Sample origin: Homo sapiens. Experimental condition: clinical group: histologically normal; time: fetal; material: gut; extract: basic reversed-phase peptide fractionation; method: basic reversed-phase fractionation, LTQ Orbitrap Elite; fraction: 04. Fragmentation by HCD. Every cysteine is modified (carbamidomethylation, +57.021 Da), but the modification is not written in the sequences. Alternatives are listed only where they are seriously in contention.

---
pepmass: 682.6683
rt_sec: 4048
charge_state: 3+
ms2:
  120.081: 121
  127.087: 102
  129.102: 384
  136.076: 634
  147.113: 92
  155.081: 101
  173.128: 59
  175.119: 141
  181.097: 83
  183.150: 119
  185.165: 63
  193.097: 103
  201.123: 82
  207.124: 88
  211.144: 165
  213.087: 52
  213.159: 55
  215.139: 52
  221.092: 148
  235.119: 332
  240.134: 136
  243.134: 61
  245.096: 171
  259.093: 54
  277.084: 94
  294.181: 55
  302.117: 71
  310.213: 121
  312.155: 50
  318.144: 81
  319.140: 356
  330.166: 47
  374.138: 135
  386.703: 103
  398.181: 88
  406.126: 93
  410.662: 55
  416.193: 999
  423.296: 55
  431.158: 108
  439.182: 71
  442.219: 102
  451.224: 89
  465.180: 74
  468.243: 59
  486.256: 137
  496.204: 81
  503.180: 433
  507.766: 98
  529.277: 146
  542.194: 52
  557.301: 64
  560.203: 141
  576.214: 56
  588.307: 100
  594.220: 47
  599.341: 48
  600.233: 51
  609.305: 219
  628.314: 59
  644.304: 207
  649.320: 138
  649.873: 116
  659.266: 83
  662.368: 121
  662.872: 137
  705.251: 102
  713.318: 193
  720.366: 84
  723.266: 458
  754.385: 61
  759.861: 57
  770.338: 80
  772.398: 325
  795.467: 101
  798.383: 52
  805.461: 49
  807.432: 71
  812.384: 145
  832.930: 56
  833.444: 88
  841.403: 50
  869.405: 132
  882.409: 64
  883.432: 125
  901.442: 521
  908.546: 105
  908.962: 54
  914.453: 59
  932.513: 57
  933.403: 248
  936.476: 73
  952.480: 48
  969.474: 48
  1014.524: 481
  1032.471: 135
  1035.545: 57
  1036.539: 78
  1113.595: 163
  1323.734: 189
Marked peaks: 127.087 (internal GP-CO); 136.076 (immonium Y); 155.081 (internal GP); 183.150 (internal PL-CO); 185.165 (internal LV-CO); 193.097 (a2); 207.124 (internal PH-CO); 211.144 (internal PL); 213.159 (internal LV); 215.139 (internal IE-CO); 221.092 (b2); 235.119 (internal PH); 243.134 (internal IE); 245.096 (internal PM(+15.99)); 259.093 (internal EE); 277.084 (internal M(+15.99)E); 302.117 (internal GPM(+15.99)); 310.213 (internal PLV); 318.144 (b3); 319.140 (y2); 374.138 (internal PM(+15.99)E); 386.703 (y6++); 398.181 (y3-H2O); 406.126 (internal M(+15.99)EE); 416.193 (y3); 423.296 (internal PLVI); 431.158 (internal GPM(+15.99)E); 442.219 (y7-H2O++); 451.224 (y7++); 465.180 (b4); 486.256 (internal IEKD); 503.180 (internal PM(+15.99)EE); 507.766 (y8++); 529.277 (y4); 557.301 (y9++); 576.214 (b5-H2O); 594.220 (b5); 600.233 (internal PM(+15.99)EEP); 609.305 (y15+++); 628.314 (y16+++); 644.304 (y5); 659.266 (b6-CH4SO); 662.368 (y11++); 662.872 (y11++ isotope); 705.251 (b6-H2O); 713.318 (internal PM(+15.99)EEPL); 723.266 (b6); 754.385 (y6-H2O); 772.398 (y6); 869.405 (b8-CH4SO); 883.432 (y7-H2O); 901.442 (y7); 933.403 (b8); 1014.524 (y8); 1032.471 (b9); 1113.595 (y9); 1323.734 (y11)
Interpretation: YGPM(+15.99)EEPLVIEKDLPHY
ID confidence: 99%
Modifications: oxidation on M4 | Elemental formula: C94H140N20O29S | Monoisotopic mass: 2044.9816 Da | Precursor error: +0.7 ppm | Organism: Homo sapiens | Residues the ladder does not order: P7-L8, H16-Y17